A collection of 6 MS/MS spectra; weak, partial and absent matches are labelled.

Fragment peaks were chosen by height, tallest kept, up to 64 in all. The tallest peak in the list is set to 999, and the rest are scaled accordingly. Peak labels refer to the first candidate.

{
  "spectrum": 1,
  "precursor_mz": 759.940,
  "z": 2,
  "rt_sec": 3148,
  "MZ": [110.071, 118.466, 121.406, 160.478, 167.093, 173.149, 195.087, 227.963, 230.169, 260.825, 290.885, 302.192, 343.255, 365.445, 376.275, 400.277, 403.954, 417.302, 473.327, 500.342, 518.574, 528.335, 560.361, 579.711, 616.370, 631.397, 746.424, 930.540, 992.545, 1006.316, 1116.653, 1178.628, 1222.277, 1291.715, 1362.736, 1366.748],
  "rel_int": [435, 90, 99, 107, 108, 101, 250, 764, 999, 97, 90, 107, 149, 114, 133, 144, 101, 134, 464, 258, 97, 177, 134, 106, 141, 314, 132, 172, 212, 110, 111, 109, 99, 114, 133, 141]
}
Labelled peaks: 230.169 = intact tag, 343.255 = b(1)+, 376.275 = y(1)+, 400.277 = b(2)+, 473.327 = y(2)+, 500.342 = a(3)+, 528.335 = b(3)+, 560.361 = y(3)+
Likeliest peptide: [TMT6plex]-IGQATQMSPK[TMT6plex]
How sure: highly likely, 85%
Alternative assignments: another sequence or form (less likely, 15%)

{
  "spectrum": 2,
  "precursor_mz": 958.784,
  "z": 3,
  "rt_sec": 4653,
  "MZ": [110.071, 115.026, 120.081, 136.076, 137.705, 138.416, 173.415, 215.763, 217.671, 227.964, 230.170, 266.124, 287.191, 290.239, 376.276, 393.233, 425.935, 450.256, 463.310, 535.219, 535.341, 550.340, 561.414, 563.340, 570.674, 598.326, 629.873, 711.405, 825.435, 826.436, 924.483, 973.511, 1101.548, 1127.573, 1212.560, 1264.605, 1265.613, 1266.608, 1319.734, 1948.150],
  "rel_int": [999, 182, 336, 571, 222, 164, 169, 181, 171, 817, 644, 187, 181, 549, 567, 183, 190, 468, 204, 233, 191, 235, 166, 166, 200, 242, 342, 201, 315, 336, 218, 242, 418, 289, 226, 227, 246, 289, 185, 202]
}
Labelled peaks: nothing assigned
Likeliest peptide: unidentified

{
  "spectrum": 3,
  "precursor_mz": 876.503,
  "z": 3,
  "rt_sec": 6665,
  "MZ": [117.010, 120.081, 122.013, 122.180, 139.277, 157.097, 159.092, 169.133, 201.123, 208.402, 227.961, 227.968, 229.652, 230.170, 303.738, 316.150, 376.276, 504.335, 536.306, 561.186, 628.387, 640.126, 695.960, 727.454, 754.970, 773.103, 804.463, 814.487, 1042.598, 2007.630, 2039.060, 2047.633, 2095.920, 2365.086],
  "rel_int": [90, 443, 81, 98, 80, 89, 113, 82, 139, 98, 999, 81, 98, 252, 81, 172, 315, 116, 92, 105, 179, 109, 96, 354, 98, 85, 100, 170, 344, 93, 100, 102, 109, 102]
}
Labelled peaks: 159.092 = imm W, 230.170 = intact tag, 316.150 = internal SLD, 376.276 = y(1)+, 504.335 = y(2)+, 628.387 = b(4)+, 727.454 = b(5)+, 804.463 = y(4)+, 814.487 = b(6)+, 1042.598 = b(8)+
Likeliest peptide: [TMT6plex]-VDLAVSLDINAILEQNWQK[TMT6plex]
How sure: highly likely, 90%

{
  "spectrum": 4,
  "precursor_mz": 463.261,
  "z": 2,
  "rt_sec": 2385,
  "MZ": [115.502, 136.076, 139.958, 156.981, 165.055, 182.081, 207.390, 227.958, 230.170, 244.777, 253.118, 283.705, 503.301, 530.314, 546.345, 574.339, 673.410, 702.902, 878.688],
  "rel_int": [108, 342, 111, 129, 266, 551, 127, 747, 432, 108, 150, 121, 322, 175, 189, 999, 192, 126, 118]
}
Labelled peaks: nothing assigned
Likeliest peptide: unknown

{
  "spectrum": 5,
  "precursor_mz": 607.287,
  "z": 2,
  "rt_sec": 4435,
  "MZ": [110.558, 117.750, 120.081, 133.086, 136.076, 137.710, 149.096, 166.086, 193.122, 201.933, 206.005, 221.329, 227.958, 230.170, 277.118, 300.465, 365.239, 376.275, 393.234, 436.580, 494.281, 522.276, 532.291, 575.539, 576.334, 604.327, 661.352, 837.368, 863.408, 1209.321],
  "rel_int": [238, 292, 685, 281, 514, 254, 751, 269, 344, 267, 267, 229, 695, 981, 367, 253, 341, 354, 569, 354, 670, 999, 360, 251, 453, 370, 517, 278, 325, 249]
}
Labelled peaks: 120.081 = imm F, 166.086 = y(1)+, 230.170 = intact tag, 277.118 = y(2)-NH3+, 576.334 = a(3)+, 604.327 = b(3)+, 661.352 = b(4)+, 863.408 = b(6)+
Likeliest peptide: [TMT6plex]-TSWGSDGQF
How sure: more likely than not, 65%
Alternative assignments: another sequence or form (less likely, 35%)

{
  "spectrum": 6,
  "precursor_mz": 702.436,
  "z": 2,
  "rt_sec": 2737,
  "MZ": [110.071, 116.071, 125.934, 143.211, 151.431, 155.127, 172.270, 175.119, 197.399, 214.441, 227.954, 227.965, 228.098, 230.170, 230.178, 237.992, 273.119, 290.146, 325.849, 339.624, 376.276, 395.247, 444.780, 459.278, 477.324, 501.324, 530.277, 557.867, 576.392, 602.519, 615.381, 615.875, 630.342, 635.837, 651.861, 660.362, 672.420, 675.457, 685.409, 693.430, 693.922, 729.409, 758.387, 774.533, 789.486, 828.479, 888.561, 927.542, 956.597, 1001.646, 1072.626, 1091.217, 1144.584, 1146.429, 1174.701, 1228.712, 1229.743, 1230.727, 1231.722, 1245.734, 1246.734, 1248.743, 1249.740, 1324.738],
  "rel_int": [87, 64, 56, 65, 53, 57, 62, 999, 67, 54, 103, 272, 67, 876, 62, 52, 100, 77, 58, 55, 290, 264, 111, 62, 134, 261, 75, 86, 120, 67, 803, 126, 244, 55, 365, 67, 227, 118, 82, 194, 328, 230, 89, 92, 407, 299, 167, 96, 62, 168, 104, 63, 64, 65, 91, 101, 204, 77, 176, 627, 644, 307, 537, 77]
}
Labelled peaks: 230.170 = intact tag, 376.276 = y(1)+, 459.278 = b(3)+, 477.324 = y(2)+, 576.392 = y(3)+, 630.342 = b(5)+, 675.457 = y(4)+, 693.430 = p-H2O++, 693.922 = p-NH3++, 729.409 = b(6)+, 774.533 = y(5)+, 828.479 = b(7)+, 927.542 = b(8)+
Likeliest peptide: [TMT6plex]-GATGNVVVTK[TMT6plex]
How sure: highly likely, 95%

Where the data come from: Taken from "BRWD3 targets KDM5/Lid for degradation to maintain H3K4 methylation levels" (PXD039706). This one is from Drosophila melanogaster. Conditions of this sample: material: embryos; time: 18-24 h after egg laying; extract: anti-HA immunoprecipitation; mixed conditions: BRWD3-HA IP and Oregon-R control IP, 3 replicates each. The digest was prepared with trypsin. Fragmentation by HCD; spectra measured on Orbitrap Fusion.